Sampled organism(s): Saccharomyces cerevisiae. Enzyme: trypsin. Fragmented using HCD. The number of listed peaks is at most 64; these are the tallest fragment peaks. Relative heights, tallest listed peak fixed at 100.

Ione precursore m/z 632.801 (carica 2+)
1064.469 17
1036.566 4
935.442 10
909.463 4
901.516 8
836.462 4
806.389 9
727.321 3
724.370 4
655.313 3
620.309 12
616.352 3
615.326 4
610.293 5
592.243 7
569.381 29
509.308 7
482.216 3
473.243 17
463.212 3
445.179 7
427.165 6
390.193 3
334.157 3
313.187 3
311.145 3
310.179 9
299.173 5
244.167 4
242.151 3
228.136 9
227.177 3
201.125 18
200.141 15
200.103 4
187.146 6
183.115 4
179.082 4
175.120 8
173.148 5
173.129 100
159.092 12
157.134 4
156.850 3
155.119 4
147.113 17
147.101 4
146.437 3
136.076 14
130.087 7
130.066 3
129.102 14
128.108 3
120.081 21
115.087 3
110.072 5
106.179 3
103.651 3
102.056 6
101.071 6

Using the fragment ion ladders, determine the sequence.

Precursor m/z 632.801 at 2+ works out to 1263.587 Da neutral mass.

y series, C-terminal residue first, counted from water plus a proton (19.018):
y1 147.113: +128.095 = K
y2 310.179: +163.066 = Y
y3 473.243: +163.064 = Y
y4 620.309: +147.066 = F
y5 806.389: +186.080 = W
y6 935.442: +129.053 = E
y7 1064.469: +129.027 = E
How far from the last y ion to MH+? 200.13 = a gap (could be L/I + S, or T + V, in either order)

Result: [200.13 Da]EEWFYYK, incomplete where a mass is shown.

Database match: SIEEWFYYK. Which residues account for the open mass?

SI accounts for the 200.13 gap (calc. 200.116).
The whole peptide comes to 1263.581 Da, against 1263.587 measured.

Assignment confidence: 0.99
Matched peaks: 173.129 -> a2 | 120.081 -> immonium F | 201.125 -> b2 | 473.243 -> y3 | 147.113 -> y1 | 1064.469 -> y7 | 129.102 -> y1-18 | 136.076 -> immonium Y | 620.309 -> y4 | 159.092 -> immonium W | 935.442 -> y6 | 310.179 -> y2 | 806.389 -> y5 | 130.087 -> y1-17 | 592.243 -> int. EEWF | 102.056 -> immonium E | 183.115 -> b2-18 | 334.157 -> int. WF